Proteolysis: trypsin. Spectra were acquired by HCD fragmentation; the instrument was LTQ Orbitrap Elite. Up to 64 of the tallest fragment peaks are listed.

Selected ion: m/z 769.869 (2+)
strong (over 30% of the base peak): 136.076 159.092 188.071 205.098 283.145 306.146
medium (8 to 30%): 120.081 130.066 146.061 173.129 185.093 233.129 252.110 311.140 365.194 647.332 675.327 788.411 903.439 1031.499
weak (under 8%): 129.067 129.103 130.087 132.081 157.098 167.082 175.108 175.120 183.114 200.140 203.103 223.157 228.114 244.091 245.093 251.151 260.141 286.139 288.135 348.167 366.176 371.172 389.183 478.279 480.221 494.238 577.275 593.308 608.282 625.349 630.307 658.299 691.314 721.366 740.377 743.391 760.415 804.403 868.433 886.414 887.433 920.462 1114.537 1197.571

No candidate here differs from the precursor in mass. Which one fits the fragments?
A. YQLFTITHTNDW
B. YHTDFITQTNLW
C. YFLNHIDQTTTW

The answer is YFLNHIDQTTTW, option C. The counts of b and y ions that match are 3 for A, 2 for B and 7 for C.

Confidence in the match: high
Peak identities: 120.081 = Imm-F, 136.076 = Imm-Y, 159.092 = Imm-W, 175.108 = internal TT-CO, 185.093 = internal TT-H2O, 203.103 = internal TT, 205.098 = y1+, 223.157 = internal HI-CO, 244.091 = internal DQ, 251.151 = internal HI, 252.110 = internal NH, 283.145 = a2+, 288.135 = y2-H2O+, 306.146 = y2+, 311.140 = b2+, 365.194 = internal LNH, 366.176 = internal HID, 389.183 = y3-H2O+, 478.279 = internal LNHI, 480.221 = internal NHID, 494.238 = internal HIDQ, 647.332 = a5+, 658.299 = b5-NH3+, 675.327 = b5+, 760.415 = a6+, 788.411 = b6+, 886.414 = b7-NH3+, 903.439 = b7+, 1031.499 = b8+, 1114.537 = b9-H2O+